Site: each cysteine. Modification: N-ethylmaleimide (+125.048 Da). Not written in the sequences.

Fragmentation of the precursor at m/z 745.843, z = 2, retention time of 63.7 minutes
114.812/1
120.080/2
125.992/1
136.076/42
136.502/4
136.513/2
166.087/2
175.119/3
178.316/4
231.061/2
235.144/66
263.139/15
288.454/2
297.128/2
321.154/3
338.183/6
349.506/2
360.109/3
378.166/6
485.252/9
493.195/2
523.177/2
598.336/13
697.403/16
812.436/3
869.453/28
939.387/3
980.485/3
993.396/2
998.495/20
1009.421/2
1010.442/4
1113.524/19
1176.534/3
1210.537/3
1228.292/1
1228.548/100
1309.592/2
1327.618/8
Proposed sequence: YVDDEGDVLFYR 99%
PTMs: none | Elemental formula: C68H95N15O23 | Explained intensity: 90% | Backbone bonds with an ion: 11 of 11 | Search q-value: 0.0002 | Neutral mass: 1489.671 Da | Residues the ladder does not order: none
Peak assignments: 175.119 -> y1; 338.183 -> y2; 485.252 -> y3; 598.336 -> y4; 697.403 -> y5; 812.436 -> y6; 869.453 -> y7; 998.495 -> y8; 1113.524 -> y9; 1228.548 -> y10; 1327.618 -> y11; 263.139 -> b2; 378.166 -> b3; 493.195 -> b4; 321.154 -> y2-NH3; 980.485 -> y8-H2O; 1210.537 -> y10-H2O; 235.144 -> a2; 231.061 -> internal DD; 120.080 -> imm F; 136.076 -> imm Y

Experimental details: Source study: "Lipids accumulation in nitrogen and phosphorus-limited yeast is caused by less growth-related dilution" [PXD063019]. The study covers Yarrowia lipolytica and Rhodotorula toruloides. Sample details: strain: IFO0880; material: cells; method: label-free data-dependent acquisition, Orbitrap Fusion Lumos. Protease: trypsin. Fragmentation was carried out by HCD.